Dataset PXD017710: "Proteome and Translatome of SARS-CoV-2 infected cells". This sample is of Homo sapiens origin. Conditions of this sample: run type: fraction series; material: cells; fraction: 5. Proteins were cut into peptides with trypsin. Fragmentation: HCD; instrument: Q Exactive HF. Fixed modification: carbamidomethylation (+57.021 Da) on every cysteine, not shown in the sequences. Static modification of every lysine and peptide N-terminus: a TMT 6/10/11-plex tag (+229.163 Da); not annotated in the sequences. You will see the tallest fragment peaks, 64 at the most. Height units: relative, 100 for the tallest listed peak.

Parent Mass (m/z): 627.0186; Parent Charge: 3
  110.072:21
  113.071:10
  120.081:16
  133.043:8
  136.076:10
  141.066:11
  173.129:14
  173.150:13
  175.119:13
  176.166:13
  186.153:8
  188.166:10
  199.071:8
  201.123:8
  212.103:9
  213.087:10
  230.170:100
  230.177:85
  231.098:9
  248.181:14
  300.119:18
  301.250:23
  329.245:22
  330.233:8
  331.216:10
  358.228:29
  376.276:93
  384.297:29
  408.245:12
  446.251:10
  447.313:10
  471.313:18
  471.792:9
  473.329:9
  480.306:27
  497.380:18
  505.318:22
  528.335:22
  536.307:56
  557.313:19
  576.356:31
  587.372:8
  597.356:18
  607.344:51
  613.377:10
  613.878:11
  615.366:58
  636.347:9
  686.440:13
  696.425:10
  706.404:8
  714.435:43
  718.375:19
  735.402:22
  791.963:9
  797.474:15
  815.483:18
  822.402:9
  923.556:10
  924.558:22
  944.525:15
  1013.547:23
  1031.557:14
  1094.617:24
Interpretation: QIGSVTESLQACK (confidence 0.85); else QIGSVTESIQACK (confidence 0.15)
Molecular formula: C74[13C]8H141N19[15N]2O26S | Bonds covered: 12 of 12 | Order not shown by the fragments: none
Peaks accounted for for the first candidate:
  110.072:21 = n/a
  113.071:10 = n/a
  120.081:16 = n/a
  133.043:8 = immonium C(cam)
  136.076:10 = n/a
  141.066:11 = n/a
  173.129:14 = internal-VT-28
  173.150:13 = n/a
  175.119:13 = n/a
  176.166:13 = n/a
  186.153:8 = n/a
  188.166:10 = n/a
  199.071:8 = n/a
  201.123:8 = internal-VT
  212.103:9 = n/a
  213.087:10 = internal-TE-18
  230.170:100 = cleaved tag
  230.177:85 = n/a
  231.098:9 = internal-TE
  248.181:14 = n/a
  300.119:18 = n/a
  301.250:23 = n/a
  329.245:22 = n/a
  330.233:8 = a1
  331.216:10 = n/a
  358.228:29 = b1
  376.276:93 = y1
  384.297:29 = n/a
  408.245:12 = n/a
  446.251:10 = n/a
  447.313:10 = n/a
  471.313:18 = b2
  471.792:9 = n/a
  473.329:9 = n/a
  480.306:27 = n/a
  497.380:18 = n/a
  505.318:22 = n/a
  528.335:22 = b3
  536.307:56 = y2
  557.313:19 = n/a
  576.356:31 = n/a
  587.372:8 = a4
  597.356:18 = b4-18
  607.344:51 = y3
  613.377:10 = n/a
  613.878:11 = n/a
  615.366:58 = b4
  636.347:9 = n/a
  686.440:13 = a5
  696.425:10 = b5-18
  706.404:8 = n/a
  714.435:43 = b5
  718.375:19 = y4-17
  735.402:22 = y4
  791.963:9 = n/a
  797.474:15 = b6-18
  815.483:18 = b6
  822.402:9 = n/a
  923.556:10 = n/a
  924.558:22 = n/a
  944.525:15 = b7
  1013.547:23 = b8-18
  1031.557:14 = b8
  1094.617:24 = n/a